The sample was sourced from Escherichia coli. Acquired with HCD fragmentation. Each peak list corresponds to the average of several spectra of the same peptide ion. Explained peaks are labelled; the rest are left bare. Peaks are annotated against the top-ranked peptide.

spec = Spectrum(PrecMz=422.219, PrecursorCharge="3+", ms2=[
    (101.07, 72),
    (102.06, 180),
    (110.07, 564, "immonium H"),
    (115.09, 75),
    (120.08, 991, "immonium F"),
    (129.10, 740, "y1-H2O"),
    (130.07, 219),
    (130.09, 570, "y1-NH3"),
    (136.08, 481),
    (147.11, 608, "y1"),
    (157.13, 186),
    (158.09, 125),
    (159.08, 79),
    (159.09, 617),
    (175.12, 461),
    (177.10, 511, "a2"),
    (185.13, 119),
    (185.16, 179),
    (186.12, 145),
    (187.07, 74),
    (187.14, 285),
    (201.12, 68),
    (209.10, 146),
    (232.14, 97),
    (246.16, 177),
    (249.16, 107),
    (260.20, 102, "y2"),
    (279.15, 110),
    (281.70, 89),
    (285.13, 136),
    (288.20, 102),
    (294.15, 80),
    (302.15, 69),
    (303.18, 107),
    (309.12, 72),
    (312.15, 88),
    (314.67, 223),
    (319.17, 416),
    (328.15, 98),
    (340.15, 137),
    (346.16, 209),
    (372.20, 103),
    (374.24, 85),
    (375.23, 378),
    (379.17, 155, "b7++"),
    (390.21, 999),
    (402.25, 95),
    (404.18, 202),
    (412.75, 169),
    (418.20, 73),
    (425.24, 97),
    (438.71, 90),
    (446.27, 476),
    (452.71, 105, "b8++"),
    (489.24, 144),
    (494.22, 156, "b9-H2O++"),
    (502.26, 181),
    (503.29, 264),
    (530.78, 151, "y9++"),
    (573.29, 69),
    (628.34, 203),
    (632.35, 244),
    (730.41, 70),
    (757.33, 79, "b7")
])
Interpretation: GFSRHGDFTIK
Confidence in the match: 99%
Other contenders: none in contention
Elemental formula: C57H85N17O16
Backbone bonds with an ion: 5 of 10
Protein match: Macrodomain Ori protein (maoP, P0ADN2)
Residues: 20-30
Species: Escherichia coli